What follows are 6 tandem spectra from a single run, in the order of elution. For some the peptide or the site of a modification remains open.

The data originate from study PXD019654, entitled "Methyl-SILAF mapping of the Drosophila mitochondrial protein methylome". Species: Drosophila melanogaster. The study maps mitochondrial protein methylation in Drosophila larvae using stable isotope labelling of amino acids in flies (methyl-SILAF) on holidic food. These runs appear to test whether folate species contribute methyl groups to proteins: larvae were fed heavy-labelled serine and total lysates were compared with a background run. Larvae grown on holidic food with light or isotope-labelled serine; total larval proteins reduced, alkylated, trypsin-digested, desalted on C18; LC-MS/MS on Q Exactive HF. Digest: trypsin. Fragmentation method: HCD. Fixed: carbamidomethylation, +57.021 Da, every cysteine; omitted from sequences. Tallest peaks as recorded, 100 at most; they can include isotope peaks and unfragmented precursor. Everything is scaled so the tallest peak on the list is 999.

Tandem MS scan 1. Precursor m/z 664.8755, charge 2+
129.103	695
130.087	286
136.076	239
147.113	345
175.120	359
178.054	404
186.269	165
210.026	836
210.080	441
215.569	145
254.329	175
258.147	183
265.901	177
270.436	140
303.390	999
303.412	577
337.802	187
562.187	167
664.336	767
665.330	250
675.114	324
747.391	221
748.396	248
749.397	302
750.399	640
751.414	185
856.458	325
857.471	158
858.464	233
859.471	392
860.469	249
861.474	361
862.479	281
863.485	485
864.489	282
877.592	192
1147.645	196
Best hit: not identified

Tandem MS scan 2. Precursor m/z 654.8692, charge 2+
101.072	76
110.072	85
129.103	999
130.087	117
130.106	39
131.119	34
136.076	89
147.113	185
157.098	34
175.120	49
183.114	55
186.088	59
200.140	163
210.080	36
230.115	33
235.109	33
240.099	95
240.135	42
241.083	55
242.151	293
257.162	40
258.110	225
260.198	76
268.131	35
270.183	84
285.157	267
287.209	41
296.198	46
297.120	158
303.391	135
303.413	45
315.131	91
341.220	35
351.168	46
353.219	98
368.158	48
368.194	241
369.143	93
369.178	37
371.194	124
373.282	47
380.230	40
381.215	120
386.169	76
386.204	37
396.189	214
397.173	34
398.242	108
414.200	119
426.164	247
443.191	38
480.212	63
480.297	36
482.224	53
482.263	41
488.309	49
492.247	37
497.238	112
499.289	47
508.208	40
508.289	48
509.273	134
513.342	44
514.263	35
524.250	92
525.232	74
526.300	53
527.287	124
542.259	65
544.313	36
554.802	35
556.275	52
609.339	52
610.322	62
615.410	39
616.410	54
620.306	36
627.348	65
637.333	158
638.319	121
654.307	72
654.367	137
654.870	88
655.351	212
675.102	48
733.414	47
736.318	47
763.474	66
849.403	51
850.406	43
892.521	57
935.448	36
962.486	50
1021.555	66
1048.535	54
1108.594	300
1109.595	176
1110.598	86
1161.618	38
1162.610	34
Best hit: no confident match

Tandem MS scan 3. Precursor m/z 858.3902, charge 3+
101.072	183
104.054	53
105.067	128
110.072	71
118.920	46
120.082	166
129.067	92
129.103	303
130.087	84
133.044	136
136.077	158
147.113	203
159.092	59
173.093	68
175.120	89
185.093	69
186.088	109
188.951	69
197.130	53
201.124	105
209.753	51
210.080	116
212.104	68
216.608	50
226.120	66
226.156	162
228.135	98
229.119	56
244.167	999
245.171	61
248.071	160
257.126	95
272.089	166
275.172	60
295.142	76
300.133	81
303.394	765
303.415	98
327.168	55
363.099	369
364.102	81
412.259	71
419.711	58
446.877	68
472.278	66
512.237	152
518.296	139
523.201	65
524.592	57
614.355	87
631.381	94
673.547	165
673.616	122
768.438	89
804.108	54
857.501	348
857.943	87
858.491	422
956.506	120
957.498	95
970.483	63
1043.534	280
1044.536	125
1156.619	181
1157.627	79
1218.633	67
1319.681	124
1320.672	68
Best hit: SCDLNNATACFYLSGMHISGVQK, probability 0.90
Marked peaks: [(101.072, "immonium Q"), (104.054, "immonium M"), (110.072, "immonium H"), (120.082, "immonium F"), (129.103, "y1-H2O"), (130.087, "y1-NH3"), (133.044, "immonium C(cam)"), (136.077, "immonium Y"), (147.113, "y1"), (248.071, "b2"), (275.172, "y2"), (300.133, "internal NNA"), (363.099, "b3"), (364.102, "b3 13C"), (518.296, "y5"), (614.355, "y6-NH3"), (631.381, "y6"), (768.438, "y7"), (956.506, "y9"), (1043.534, "y10"), (1044.536, "y10 13C"), (1156.619, "y11"), (1157.627, "y11 13C"), (1319.681, "y12"), (1320.672, "y12 13C")]

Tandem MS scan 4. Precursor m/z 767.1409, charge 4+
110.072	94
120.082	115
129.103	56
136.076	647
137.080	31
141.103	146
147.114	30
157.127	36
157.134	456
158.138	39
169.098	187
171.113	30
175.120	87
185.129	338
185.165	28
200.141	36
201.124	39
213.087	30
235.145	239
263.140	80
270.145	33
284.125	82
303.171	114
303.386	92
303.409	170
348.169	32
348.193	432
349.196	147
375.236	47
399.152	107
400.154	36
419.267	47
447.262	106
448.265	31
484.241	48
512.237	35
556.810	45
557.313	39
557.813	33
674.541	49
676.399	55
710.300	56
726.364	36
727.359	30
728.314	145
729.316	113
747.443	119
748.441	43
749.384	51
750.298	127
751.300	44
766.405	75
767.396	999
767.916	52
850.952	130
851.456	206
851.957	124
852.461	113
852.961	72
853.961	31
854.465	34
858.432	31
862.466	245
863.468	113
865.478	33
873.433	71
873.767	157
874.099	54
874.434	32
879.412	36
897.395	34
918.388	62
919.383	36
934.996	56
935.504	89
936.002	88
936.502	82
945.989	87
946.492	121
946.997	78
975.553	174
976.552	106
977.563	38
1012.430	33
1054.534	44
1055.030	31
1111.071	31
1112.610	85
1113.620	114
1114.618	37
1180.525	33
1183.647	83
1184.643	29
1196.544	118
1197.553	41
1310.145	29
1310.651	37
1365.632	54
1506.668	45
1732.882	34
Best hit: no confident match

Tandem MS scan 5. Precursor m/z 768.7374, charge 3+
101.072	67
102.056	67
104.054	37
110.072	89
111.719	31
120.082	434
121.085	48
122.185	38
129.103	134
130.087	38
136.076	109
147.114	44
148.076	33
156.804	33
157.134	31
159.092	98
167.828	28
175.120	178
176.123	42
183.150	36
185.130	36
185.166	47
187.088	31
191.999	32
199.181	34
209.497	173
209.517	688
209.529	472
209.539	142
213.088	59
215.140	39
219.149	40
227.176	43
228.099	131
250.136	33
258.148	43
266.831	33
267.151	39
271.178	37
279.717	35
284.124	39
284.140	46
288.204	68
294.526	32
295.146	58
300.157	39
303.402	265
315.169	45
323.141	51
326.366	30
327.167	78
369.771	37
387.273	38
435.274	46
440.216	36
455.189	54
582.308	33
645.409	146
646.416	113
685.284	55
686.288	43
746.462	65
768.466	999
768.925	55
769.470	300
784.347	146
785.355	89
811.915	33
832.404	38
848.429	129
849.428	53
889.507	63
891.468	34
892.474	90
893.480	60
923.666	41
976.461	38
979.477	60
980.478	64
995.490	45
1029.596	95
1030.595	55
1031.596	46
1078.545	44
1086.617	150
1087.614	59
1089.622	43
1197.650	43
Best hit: none found

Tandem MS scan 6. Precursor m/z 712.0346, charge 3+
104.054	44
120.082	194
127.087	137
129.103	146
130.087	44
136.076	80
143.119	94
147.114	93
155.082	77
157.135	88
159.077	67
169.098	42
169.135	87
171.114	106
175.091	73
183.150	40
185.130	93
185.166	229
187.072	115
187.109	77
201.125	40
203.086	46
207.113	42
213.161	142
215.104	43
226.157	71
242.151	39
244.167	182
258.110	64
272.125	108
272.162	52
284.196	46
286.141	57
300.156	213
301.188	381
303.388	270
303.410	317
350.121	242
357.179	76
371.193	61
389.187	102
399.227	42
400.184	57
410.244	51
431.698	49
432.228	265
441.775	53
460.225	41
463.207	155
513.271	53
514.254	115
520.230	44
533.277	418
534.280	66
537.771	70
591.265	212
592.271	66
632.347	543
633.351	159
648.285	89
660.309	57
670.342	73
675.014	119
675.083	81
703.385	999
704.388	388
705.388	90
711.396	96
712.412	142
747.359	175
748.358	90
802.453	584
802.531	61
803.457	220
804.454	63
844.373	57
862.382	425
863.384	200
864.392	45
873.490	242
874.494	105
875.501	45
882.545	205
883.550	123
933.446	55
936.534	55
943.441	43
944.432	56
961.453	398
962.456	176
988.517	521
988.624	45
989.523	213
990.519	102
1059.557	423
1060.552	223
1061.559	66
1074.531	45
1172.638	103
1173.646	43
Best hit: no peptide assigned